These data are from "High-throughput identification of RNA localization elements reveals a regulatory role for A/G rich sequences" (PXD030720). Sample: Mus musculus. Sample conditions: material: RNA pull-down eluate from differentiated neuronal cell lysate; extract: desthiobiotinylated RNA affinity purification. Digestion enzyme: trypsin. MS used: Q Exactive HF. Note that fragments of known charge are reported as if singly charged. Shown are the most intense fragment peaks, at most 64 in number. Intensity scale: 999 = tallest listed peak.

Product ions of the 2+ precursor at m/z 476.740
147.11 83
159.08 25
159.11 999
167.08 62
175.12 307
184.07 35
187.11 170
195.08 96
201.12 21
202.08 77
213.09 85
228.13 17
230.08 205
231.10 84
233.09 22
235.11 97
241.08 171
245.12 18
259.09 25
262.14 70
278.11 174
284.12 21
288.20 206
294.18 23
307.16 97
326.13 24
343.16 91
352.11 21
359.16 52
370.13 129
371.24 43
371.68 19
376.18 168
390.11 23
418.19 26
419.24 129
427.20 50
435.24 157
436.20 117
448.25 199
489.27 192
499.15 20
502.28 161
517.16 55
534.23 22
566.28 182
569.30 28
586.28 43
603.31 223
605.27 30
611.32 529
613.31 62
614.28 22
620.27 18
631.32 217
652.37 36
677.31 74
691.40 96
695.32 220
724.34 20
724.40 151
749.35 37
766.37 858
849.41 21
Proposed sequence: SVYNLNDK (confident)
Theoretical neutral mass: 951.4662 Da; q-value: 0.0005; From protein: DNA ligase 3 (Lig3, P97386); Organism: Mus musculus; Neutral mass: 951.465 Da; Residues whose order the peaks leave open: S1-V2
Identified fragments:
y1 147.11
a2 159.11
b2 187.11
y2 262.14
int. LND 343.16
y3-NH3 359.16
y3 376.18
y4 489.27
y5-NH3 586.28
y5 603.31
y6-NH3 749.35
y6 766.37